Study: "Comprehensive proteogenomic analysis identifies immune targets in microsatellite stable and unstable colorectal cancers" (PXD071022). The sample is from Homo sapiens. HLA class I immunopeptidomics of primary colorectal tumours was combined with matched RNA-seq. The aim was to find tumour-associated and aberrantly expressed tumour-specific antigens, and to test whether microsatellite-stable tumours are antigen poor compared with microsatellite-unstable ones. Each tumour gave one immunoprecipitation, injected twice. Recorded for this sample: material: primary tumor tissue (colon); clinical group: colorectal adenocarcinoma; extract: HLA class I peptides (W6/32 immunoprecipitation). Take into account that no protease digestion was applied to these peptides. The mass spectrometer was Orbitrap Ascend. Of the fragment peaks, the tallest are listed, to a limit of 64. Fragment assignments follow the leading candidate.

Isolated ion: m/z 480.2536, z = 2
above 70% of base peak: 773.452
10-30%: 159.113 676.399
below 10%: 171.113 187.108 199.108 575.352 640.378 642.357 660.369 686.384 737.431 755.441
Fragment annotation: [(640.378, "y6")]
Best candidate: STMPGLPTR
Assignment confidence: tentative, 60%
Measured neutral mass: 958.493 Da